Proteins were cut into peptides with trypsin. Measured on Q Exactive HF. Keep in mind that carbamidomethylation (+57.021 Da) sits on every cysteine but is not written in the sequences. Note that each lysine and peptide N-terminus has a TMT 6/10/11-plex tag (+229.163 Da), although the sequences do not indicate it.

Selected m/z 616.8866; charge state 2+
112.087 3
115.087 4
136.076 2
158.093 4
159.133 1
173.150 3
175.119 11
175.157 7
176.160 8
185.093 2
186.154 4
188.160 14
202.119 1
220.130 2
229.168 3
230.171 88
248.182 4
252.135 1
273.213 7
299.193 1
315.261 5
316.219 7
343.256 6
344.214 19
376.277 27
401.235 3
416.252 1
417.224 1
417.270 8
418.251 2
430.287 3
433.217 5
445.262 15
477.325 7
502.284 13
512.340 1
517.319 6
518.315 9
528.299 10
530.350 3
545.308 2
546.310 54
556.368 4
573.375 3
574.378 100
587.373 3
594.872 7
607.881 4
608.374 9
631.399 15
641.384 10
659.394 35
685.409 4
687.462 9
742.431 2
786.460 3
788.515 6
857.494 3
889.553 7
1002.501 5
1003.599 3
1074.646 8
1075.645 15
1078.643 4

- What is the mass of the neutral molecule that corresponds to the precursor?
  Subtract 1.00728 from the m/z and multiply the result by 2: 1231.759 Da.

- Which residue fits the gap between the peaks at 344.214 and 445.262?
  Gap: 101.048 | Match: threonine (T) | Residue mass: 101.048

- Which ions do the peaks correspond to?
  230.171 intact tag, 316.219 a1, 344.214 b1, 376.277 y1, 417.270 a2, 445.262 b2, 477.325 y2, 518.315 a3, 528.299 b3-H2O, 546.310 b3, 556.368 y3-H2O, 574.378 y3, 607.881 parent-H2O^2, 608.374 parent-NH3^2, 631.399 a4, 641.384 b4-H2O, 659.394 b4, 687.462 y4, 788.515 y5, 857.494 b6, 889.553 y6

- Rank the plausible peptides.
  NTTIPTK (very strong)

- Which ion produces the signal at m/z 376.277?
  m/z 376.277, ion y1, the last residue (K), charge 1+.

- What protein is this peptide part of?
  Stress-70 protein, mitochondrial (Hspa9, P38647), residues 461 to 467 (other genes whose proteins hold it: 3).